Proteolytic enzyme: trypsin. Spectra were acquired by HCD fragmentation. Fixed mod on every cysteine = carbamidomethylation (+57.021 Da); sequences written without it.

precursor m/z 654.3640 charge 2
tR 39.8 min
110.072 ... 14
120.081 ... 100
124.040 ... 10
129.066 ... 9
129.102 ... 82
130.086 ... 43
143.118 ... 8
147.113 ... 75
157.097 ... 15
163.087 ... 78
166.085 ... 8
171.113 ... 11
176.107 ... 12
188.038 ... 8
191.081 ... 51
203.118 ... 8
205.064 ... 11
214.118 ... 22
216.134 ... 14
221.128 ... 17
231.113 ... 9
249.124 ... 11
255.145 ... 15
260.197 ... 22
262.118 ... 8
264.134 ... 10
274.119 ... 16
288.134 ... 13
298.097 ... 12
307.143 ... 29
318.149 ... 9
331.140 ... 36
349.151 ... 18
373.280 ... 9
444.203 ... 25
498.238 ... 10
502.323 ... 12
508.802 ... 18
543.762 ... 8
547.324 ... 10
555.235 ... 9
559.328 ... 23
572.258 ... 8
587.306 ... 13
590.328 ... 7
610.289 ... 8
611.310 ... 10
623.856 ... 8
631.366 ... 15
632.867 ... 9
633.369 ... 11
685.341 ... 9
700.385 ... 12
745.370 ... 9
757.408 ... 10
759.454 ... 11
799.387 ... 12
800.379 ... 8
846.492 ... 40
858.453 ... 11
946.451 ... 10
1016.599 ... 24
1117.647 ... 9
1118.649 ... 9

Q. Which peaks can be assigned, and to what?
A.
147.113  y1+ +K
260.197  y2+ +L
373.280  y3+ +L
502.323  y4+ +E
631.366  y5+ +E
759.454  y6+ +K
846.492  y7+ +S
1016.599  y9+ +GL
508.802  y9++
1117.647  y10+ +T
559.328  y10++
191.081  b1+ +[Carbamyl]-F
349.151  b3+ +TG
129.102  y1-H2O+
130.086  y1-NH3+
274.119  b2-H2O+
331.140  b3-H2O+
163.087  a1+
264.134  a2+
143.118  int(GL-CO)
171.113  int(GL)
216.134  int(SK)
120.081  F immonium
1118.649  y10+ iso1

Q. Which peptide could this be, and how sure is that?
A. [Carbamyl]-FTGLSKEELLK, firm

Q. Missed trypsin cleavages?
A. 1 found, after K6.